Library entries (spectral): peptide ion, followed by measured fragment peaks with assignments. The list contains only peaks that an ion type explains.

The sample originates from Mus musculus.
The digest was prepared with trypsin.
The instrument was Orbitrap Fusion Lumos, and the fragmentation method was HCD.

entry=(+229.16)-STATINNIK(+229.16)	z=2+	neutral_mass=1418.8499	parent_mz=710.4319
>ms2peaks
{230.170, 999} <tag ion>
{289.207, 124} <a1>
{317.202, 253} <b1>
{376.276, 610} <y1>
{390.256, 78} <a2>
{418.251, 199} <b2>
{461.292, 74} <a3>
{489.288, 233} <b3>
{489.360, 148} <y2>
{562.340, 90} <a4>
{572.325, 127} <b4-H2O>
{590.335, 456} <b4>
{603.403, 184} <y3>
{675.424, 92} <a5>
{700.419, 61} <y4-NH3>
{701.428, 133} <precursor-H2O²⁺>
{701.920, 215} <precursor-NH3²⁺>
{703.420, 228} <b5>
{717.446, 342} <y4>
{817.462, 287} <b6>
{830.531, 162} <y5>
{903.511, 95} <a7>
{931.505, 383} <b7>
{931.578, 172} <y6>
{1002.614, 134} <y7>
{1016.593, 64} <a8>
{1044.591, 151} <b8>
{1103.663, 128} <y8>
$$$$
Confidence in the match: 0.99

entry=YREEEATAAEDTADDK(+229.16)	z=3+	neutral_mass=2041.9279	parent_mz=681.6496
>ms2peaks
{136.076, 58} <imm(Y)>
{143.081, 52} <int. AA>
{145.097, 106} <int. AT-CO>
{155.081, 84} <int. AT-H2O>
{173.092, 155} <int. AT>
{199.071, 73} <int. DT-H2O>
{201.087, 145} <int. EA>
{217.082, 118} <int. DT>
{227.066, 109} <int. ED-H2O>
{230.170, 372} <tag ion>
{245.077, 54} <int. ED>
{303.145, 67} <b2-NH3>
{316.114, 71} <int. AED>
{376.276, 732} <y1>
{431.191, 64} <b7-H2O²⁺>
{431.692, 68} <b7-H2O²⁺ iso1>
{466.709, 58} <b8-H2O²⁺>
{467.211, 63} <b8-H2O²⁺ iso1>
{491.303, 613} <y2>
{578.257, 142} <b4>
{588.320, 59} <y3-H2O>
{606.330, 999} <y3>
{677.366, 542} <y4>
{679.304, 66} <a5>
{707.299, 264} <b5>
{750.341, 89} <a6>
{778.336, 223} <b6>
{778.414, 236} <y5>
{851.389, 104} <a7>
{861.373, 329} <b7-H2O>
{875.431, 90} <y6-H2O>
{879.384, 297} <b7>
{893.441, 199} <y6>
{922.425, 309} <a8>
{932.410, 63} <b8-H2O>
{933.411, 72} <b8-H2O iso1>
{950.421, 473} <b8>
{951.424, 512} <b8 iso1>
{993.462, 223} <a9>
{1021.458, 338} <b9>
{1022.462, 390} <b9 iso1>
{1122.505, 132} <a10>
{1123.508, 161} <a10 iso1>
{1150.499, 148} <b10>
{1151.502, 182} <b10 iso1>
{1265.526, 134} <b11>
$$$$
Confidence in the match: 0.99